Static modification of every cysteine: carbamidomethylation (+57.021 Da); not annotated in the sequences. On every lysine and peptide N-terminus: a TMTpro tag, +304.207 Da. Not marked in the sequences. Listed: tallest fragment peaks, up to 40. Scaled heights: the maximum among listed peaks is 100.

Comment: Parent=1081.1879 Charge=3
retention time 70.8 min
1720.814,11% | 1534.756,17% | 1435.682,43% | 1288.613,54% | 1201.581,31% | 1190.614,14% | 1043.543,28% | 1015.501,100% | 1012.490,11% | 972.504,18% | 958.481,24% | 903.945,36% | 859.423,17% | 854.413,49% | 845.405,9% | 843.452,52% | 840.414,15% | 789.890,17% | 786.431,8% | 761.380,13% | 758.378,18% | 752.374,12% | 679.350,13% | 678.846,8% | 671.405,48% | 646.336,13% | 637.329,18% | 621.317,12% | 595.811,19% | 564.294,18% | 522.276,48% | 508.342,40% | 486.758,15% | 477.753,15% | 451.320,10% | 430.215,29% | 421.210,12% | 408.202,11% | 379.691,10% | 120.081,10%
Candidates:
- GSDGHTLAFTTEGEVFSWGDGDYGK: confident, 99%
PTMs: only the fixed ones | Formula: C132[13C]14H211N31[15N]4O48 | Monoisotopic mass: 3240.5497 Da | Mass error: -2.4 ppm | Share of listed intensity explained: 94% | Bond coverage: 21 of 24 | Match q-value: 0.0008 | Source protein: HECT-type E3 ubiquitin transferase (Herc1, E9PZP8) | Protein positions: 465-489 | Protein's organism: Mus musculus | Residues the ladder does not order: G1-D3, T11-E12
Annotated peaks: 120.08 [imm F], 379.69 [b5²⁺], 421.21 [b6-H2O²⁺], 430.22 [b6²⁺], 451.32 [y1], 477.75 [b7-H2O²⁺], 486.76 [b7²⁺], 508.34 [y2], 522.28 [b8²⁺], 564.29 [b3], 595.81 [b9²⁺], 621.32 [b4], 637.33 [b10-H2O²⁺], 646.34 [b10²⁺], 671.41 [y3], 752.37 [b12-H2O²⁺], 758.38 [b5], 761.38 [b12²⁺], 786.43 [y4], 789.89 [b13²⁺], 843.45 [y5], 845.41 [b14-H2O²⁺], 854.41 [b14²⁺], 859.42 [b6], 903.95 [b15²⁺], 958.48 [y6], 972.50 [b7], 1015.50 [y7], 1043.54 [b8], 1190.61 [b9], 1201.58 [y8], 1288.61 [y9], 1435.68 [y10], 1534.76 [y11], 1720.81 [y13]

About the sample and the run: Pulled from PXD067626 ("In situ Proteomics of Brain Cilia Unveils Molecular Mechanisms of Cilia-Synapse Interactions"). The sample comes from Mus musculus. Sample conditions: extract: streptavidin-enriched biotinylated proteins. Proteins were subjected to digestion with trypsin. Peptides were fragmented with HCD.